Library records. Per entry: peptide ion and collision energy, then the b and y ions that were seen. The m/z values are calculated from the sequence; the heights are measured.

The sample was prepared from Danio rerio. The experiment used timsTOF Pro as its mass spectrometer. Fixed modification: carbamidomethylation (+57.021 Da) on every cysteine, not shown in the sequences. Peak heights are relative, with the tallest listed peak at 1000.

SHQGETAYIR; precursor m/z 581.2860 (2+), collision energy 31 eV
-----
  (225.098,591) b2+
  (288.203,322) y2+
  (353.157,652) b3+
  (410.178,339) b4+
  (451.266,400) y3+
  (522.303,548) y4+
  (539.221,200) b5+
  (623.351,783) y5+
  (711.306,261) b7+
  (752.394,591) y6+
  (809.415,583) y7+
  (874.369,209) b8+
  (937.474,1000) y8+
-----

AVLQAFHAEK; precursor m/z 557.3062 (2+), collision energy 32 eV
-----
  (276.155,91) y2+
  (284.197,162) b3+
  (347.193,202) y3+
  (412.255,119) b4+
  (483.293,277) b5+
  (484.251,399) y4+
  (630.361,170) b6+
  (631.320,1000) y5+
  (702.357,976) y6+
  (767.420,107) b7+
  (830.416,443) y7+
  (838.457,166) b8+
  (943.500,403) y8+
-----

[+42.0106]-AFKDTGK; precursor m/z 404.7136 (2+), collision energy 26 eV
-----
  (305.182,890) y3+
  (420.209,1000) y4+
  (504.245,395) b4+
  (548.304,835) y5+
  (605.293,193) b5+
  (662.314,587) b6+
  (695.372,440) y6+
-----

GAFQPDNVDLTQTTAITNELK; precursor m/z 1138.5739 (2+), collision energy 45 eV
-----
  (260.197,190) y2+
  (276.134,513) b3+
  (389.239,44) y3+
  (404.193,199) b4+
  (501.246,111) b5+
  (503.282,142) y4+
  (604.330,1000) y5+
  (616.273,97) b6+
  (717.414,190) y6+
  (730.315,115) b7+
  (788.451,128) y7+
  (829.384,389) b8+
  (889.499,186) y8+
  (944.411,40) b9+
  (990.547,44) y9+
  (1057.495,155) b10+
  (1118.605,106) y10+
  (1158.543,173) b11+
  (1219.653,173) y11+
  (1447.764,89) y13+
-----

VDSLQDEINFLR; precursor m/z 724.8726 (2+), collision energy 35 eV
-----
  (215.103,411) b2+
  (288.203,294) y2+
  (302.135,1000) b3+
  (415.219,62) b4+
  (435.271,616) y3+
  (543.277,185) b5+
  (549.314,370) y4+
  (658.304,459) b6+
  (662.398,562) y5+
  (787.347,96) b7+
  (791.441,130) y6+
  (906.468,301) y7+
  (1034.526,370) y8+
  (1147.611,322) y9+
  (1234.643,62) y10+
  (1349.670,226) y11+
-----

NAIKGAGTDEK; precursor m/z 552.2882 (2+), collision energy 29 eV
-----
  (276.155,177) y2+
  (299.171,496) b3+
  (391.182,274) y3+
  (427.266,345) b4+
  (484.288,469) b5+
  (492.230,354) y4+
  (549.251,425) y5+
  (555.325,504) b6+
  (612.346,770) b7+
  (620.289,159) y6+
  (677.310,832) y7+
  (713.394,425) b8+
  (805.405,1000) y8+
  (828.421,478) b9+
  (918.489,345) y9+
  (957.464,575) b10+
-----

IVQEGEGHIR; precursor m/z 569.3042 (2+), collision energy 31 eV
-----
  (288.203,530) y2+
  (341.218,530) b3+
  (425.262,410) y3+
  (482.283,518) y4+
  (527.282,241) b5+
  (611.326,108) y5+
  (668.347,1000) y6+
  (797.390,301) y7+
  (925.449,614) y8+
  (1024.517,337) y9+
-----